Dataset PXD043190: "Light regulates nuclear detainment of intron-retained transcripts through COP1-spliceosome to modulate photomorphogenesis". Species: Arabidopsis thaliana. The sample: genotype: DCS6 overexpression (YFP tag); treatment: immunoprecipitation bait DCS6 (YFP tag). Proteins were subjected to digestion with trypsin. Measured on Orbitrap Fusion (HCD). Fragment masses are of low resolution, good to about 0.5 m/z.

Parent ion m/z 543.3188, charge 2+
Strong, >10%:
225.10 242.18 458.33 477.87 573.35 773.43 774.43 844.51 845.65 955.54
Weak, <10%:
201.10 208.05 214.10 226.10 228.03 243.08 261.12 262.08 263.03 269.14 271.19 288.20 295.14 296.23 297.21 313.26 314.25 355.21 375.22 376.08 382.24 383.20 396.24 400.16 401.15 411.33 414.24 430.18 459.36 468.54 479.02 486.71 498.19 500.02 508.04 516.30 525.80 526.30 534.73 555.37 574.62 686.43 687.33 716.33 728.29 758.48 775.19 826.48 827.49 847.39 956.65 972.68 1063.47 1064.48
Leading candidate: LQASLDGLLR
Confidence: confident, 99%
Alternatives: n/a
Modifications: none
Chemical formula: C47H84N14O15
Bonds covered: 7 of 9
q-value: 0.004
Peptide ends: one end was not made by the enzyme
Ions assigned:
y8	844.51
y8+i	845.65
b2	242.18
y7	773.43
y4	458.33
y5	573.35
y9-H2O(2+)	477.87
b2-NH3	225.10
y9-NH3	955.54
y7+i	774.43
y6	686.43
y9-NH3+i	956.65
b3	313.26
y4+i	459.36
y9	972.68
y6+i	687.33
y2	288.20
y8-NH3	827.49
y8-H2O	826.48
a2	214.10
y5-H2O	555.37